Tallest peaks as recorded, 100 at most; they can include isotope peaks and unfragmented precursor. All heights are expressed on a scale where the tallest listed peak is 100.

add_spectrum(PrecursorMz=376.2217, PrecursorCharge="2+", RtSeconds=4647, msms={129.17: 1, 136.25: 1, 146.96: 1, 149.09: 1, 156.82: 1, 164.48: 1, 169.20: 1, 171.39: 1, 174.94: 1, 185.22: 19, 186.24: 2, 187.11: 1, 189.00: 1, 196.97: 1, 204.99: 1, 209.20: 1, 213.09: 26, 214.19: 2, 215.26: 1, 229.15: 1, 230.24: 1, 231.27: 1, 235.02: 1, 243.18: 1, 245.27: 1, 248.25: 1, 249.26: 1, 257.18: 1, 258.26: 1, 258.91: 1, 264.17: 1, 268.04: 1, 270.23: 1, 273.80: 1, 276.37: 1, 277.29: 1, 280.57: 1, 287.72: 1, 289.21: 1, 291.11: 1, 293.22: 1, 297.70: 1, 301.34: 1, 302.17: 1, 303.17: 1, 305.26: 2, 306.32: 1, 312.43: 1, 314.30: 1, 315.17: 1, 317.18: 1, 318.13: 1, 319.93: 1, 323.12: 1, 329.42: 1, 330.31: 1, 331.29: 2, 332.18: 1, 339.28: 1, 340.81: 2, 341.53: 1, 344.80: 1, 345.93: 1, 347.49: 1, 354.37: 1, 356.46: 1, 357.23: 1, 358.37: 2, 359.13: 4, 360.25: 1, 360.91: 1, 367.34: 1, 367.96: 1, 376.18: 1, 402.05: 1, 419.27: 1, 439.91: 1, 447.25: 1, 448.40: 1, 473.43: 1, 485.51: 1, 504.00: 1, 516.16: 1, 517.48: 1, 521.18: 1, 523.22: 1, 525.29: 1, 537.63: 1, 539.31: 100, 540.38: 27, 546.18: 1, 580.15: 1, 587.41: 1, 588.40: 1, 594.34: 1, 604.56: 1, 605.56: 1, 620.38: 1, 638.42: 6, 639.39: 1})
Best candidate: IVYAGTK
Confidence in the match: likely, 80%
Precursor neutral mass: 750.429 Da
Matched peaks:
m/z 539.31: y5
m/z 638.42: y6 +V
m/z 213.09: b2 +IV
m/z 185.22: a2
m/z 540.38: y5 13C
m/z 639.39: y6 13C

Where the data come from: Taxon: Amphora coffeiformis. Sample conditions: material: adhesive trail material. The proteins were cleaved with trypsin. Fragment m/z values are accurate only to about 0.5.